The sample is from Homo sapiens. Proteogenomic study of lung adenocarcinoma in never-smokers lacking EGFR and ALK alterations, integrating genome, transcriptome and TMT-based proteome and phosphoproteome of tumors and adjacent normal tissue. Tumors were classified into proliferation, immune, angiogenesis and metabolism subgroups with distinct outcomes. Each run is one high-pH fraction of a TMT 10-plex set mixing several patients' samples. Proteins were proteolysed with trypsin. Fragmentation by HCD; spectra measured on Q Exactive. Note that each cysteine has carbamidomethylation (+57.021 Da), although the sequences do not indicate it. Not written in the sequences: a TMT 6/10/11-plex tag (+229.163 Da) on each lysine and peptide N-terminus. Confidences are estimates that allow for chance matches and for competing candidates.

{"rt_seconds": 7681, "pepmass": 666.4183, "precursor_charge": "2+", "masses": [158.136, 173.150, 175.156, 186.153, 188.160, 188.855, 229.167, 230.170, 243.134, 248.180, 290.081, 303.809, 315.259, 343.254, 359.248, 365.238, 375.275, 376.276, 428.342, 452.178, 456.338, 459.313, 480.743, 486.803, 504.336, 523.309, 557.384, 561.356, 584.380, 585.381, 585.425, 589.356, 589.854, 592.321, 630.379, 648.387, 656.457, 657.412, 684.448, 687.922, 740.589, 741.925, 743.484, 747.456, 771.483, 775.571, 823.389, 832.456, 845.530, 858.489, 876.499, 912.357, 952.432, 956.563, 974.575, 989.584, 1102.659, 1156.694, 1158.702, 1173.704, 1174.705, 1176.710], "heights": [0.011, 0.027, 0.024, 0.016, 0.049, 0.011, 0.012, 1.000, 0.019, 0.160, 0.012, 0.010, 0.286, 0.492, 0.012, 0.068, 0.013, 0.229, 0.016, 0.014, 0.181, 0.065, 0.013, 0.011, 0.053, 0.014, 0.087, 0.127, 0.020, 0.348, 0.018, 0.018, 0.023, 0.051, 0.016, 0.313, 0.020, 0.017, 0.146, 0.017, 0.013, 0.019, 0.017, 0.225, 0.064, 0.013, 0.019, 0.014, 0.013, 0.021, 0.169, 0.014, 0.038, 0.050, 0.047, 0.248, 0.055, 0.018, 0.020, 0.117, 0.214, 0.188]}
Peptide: IIEVSGQK [very strong]
Modified residues: only the fixed ones
Calculated monoisotopic mass: 1330.8226 Da
Share of listed intensity explained: 74%
Cleavages seen: 7 of 7
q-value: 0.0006
Protein: Ras-related protein Rab-14 (RAB14, P61106)
Peaks accounted for:
m/z 230.17: whole tag
m/z 343.25: b(1)
m/z 585.38: b(3)
m/z 648.39: y(4)
m/z 315.26: a(1)
m/z 989.58: y(7)
m/z 376.28: y(1)
m/z 747.46: y(5)
m/z 456.34: b(2)
m/z 876.50: y(6)
m/z 684.45: b(4)
m/z 561.36: y(3)
m/z 557.38: a(3)
m/z 771.48: b(5)
m/z 504.34: y(2)
m/z 956.56: b(7)
m/z 858.49: y(6)-H2O
m/z 656.46: a(4)
m/z 243.13: internal-IE
m/z 743.48: a(5)
m/z 657.41: precursor-H2O(2+)
m/z 428.34: a(2)
m/z 630.38: y(4)-H2O
m/z 359.25: y(1)-NH3